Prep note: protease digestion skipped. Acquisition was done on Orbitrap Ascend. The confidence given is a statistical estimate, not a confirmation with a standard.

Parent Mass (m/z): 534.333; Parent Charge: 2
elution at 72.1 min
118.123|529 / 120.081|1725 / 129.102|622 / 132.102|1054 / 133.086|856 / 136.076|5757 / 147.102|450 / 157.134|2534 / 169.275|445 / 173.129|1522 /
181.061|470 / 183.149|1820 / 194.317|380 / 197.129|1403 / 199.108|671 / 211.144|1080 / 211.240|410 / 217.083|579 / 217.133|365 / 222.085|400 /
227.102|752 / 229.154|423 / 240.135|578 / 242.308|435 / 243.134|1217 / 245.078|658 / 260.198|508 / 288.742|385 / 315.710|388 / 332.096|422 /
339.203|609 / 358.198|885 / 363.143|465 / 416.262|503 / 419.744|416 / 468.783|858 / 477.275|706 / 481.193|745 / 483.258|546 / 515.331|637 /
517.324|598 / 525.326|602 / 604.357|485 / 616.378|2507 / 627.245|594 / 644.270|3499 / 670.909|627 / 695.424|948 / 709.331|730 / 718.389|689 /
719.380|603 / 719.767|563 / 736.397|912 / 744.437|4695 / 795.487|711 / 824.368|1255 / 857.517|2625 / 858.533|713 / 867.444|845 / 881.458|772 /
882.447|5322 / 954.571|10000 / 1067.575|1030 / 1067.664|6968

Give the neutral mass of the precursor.
The expression (m/z − 1.00728) × 2 evaluates to 1066.651 Da.

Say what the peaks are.
- 132.102: y1 +L
- 416.262: y3 +QR
- 515.331: y4 +V
- 616.378: y5 +T
- 744.437: y6 +Q
- 857.517: y7 +L
- 954.571: y8 +P
- 211.144: b2 +LP
- 468.783: b8^2+
- 183.149: a2
- 525.326: parent-H2O^2+
- 1067.664: parent
- 339.203: internal PLQ

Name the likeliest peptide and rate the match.
  LPLQTVQRL (prob. 99%)

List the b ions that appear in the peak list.
b2 and b8.

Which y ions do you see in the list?
y1, y3, y4, y5, y6, y7 and y8.